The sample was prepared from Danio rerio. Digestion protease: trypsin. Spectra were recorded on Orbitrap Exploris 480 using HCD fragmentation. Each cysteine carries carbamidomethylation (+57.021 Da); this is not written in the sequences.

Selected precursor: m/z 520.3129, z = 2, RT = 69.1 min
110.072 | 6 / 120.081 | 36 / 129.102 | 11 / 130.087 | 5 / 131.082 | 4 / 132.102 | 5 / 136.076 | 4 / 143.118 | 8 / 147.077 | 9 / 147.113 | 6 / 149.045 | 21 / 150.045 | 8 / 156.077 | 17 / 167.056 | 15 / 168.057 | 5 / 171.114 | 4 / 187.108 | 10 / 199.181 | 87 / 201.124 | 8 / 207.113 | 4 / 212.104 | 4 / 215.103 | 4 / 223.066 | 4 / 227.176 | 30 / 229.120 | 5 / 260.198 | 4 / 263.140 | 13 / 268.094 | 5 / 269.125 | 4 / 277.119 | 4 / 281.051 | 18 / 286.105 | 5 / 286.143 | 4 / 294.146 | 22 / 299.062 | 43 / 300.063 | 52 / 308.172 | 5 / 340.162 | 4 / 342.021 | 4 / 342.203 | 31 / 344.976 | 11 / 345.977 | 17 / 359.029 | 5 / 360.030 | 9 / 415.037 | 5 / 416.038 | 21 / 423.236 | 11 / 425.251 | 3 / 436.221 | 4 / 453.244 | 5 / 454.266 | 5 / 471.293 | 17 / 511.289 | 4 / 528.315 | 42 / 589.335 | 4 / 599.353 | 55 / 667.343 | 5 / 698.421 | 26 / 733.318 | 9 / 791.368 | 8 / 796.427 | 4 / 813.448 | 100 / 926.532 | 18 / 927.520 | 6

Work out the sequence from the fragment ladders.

The precursor sits at m/z 520.3129 with charge 2+, so the neutral mass is 1038.611 Da.

For the y series, read from the C-terminus and start from water plus a proton (19.018):
y1 147.113: +128.095 = K
y2 260.198: +113.085 = L/I
y4 471.293: +211.095 = maybe N + P; order not shown
y5 528.315: +57.022 = G
y6 599.353: +71.038 = A
y7 698.421: +99.068 = V
y8 813.448: +115.027 = D
y9 926.532: +113.084 = L/I
The whole peptide (MH+) lies 113.09 above the last y ion, matching L/I

Reading from the N-terminal end, the b series starts at a proton (1.007):
b2 227.176: +226.169 = a mass that would fit L/I + L/I
b3 342.203: +115.027 = D

Combined: LLDVAG<211.095>LK. These steps give only the mass of each gap. L is written for L/I.

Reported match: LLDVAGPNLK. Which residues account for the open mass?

The gap of 211.095 is PN, calculated 211.096.
Its calculated mass is 1038.607 Da, and the precursor gives 1038.611.

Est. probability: 0.99
Fragment assignments: 813.448 is y8; 199.181 is a2; 599.353 is y6; 528.315 is y5; 342.203 is b3; 227.176 is b2; 698.421 is y7; 926.532 is y9; 471.293 is y4; 129.102 is y1-18; 187.108 is int(DV-28); 143.118 is int(VA-28); 201.124 is int(LD-28); 147.113 is y1; 454.266 is y4-17; 229.120 is int(LD); 130.087 is y1-17; 212.104 is int(PN); 260.198 is y2; 269.125 is int(GPN); 215.103 is int(DV); 171.114 is int(VA); 796.427 is y8-17; 340.162 is int(AGPN); 511.289 is y5-17